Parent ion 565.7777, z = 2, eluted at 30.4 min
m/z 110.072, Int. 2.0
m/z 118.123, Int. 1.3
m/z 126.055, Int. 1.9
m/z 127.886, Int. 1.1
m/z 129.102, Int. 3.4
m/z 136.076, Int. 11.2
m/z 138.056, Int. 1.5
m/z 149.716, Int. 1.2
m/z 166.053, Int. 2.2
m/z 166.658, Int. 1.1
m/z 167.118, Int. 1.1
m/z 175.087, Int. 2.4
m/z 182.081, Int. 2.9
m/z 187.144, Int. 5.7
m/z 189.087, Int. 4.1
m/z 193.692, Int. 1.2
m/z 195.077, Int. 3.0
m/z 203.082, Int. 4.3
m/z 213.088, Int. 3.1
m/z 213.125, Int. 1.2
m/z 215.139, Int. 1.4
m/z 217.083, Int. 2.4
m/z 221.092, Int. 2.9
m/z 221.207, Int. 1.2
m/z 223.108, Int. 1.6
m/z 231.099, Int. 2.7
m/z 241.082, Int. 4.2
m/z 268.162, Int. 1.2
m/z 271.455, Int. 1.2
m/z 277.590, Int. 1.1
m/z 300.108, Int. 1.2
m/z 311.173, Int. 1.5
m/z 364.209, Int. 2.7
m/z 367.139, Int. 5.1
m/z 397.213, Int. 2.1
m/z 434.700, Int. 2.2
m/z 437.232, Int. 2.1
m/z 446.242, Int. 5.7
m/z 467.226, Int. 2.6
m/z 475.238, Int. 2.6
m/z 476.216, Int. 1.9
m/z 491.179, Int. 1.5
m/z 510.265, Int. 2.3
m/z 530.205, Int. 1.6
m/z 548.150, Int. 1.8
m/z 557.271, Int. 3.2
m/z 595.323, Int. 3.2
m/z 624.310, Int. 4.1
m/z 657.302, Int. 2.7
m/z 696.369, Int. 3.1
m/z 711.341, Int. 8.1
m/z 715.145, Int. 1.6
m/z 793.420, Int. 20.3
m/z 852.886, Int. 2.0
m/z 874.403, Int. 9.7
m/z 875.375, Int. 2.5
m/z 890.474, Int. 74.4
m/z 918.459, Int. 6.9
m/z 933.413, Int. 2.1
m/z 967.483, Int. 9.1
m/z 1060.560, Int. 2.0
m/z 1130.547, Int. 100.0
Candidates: {"(pyro)-QEPPTKREY": "99%"}
Precursor mass error: +0.4 ppm
Explained intensity: 63%
Bond coverage: 7 of 8
Source protein: UBX domain-containing protein 1 (UBXN1, Q04323)
Taxon: Homo sapiens
Neutral mass: 1129.541 Da
Stretches of unproven order: R7-E8
Fragment assignments: 136.076 [immonium Y], 182.081 [y1], 213.088 [a2], 241.082 [b2], 397.213 [y6²⁺], 467.226 [y3], 475.238 [b8²⁺], 510.265 [y8²⁺], 595.323 [y4], 696.369 [y5], 793.420 [y6], 890.474 [y7], 1130.547 [prec]

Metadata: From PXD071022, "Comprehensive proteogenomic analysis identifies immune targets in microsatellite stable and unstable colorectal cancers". The biological source of the sample is Homo sapiens. No protease was used to prepare these peptides. The mass spectrometer used for acquisition was Orbitrap Ascend.